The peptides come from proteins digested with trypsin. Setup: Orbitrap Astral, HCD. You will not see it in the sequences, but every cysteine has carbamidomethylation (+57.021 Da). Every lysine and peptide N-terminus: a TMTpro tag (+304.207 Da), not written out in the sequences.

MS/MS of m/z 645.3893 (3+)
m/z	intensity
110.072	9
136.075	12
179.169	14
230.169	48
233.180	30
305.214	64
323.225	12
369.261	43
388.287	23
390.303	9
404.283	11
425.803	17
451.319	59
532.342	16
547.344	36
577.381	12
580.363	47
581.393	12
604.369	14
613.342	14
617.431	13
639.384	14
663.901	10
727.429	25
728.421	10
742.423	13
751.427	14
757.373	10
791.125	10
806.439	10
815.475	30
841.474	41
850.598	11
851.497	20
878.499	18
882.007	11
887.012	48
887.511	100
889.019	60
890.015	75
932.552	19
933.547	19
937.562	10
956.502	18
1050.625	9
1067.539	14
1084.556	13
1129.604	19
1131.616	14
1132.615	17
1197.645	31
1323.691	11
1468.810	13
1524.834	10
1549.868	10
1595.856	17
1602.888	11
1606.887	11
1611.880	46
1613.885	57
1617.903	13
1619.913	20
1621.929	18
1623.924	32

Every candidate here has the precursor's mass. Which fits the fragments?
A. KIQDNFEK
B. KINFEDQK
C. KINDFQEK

Option A: KIQDNFEK. b and y ions with a match: 13 for A, 7 for B and 8 for C.

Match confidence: very high
Interpreted peaks:
whole tag 305.21
b1++ 369.26
b2++ 425.80
y1 451.32
b4++ 547.34
y2 580.36
b5++ 604.37
p-H2O+++ 639.38
y3 727.43
b7++ 742.42
y4 841.47
b2 850.60
y5 956.50
y6-NH3 1067.54
y6 1084.56
y7 1197.65